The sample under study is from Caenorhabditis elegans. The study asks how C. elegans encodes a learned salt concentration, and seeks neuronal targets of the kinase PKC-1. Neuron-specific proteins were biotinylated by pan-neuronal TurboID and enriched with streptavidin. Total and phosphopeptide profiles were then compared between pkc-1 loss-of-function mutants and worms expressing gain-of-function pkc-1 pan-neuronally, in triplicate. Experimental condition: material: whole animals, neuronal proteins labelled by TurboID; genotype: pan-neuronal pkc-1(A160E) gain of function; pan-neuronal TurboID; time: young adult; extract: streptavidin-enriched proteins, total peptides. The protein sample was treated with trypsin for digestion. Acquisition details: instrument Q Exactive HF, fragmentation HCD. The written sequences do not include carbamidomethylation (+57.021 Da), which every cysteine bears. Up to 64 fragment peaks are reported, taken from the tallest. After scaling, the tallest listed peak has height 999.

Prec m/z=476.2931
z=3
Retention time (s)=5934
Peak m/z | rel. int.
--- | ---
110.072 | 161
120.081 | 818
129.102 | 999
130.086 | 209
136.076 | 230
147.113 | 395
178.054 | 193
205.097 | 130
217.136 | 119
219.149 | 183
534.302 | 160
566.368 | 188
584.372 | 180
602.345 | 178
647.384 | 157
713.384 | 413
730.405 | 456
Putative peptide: KLLAGTIQNDILK (90%)
Modifications: none | Molecular formula: C64H115N17O19 | Monoisotopic mass: 1425.8555 Da | Precursor error: +1.4 ppm | Cleavages seen: 4 of 12 | Taxon: Caenorhabditis elegans | Observed mass: 1425.857 Da | Stretches of unproven order: K1-T6, N9-L12
Fragment matches: 147.113 = y1 | 602.345 = y5 | 730.405 = y6 | 584.372 = b6 | 129.102 = y1-H2O | 130.086 = y1-NH3 | 713.384 = y6-NH3 | 566.368 = b6-H2O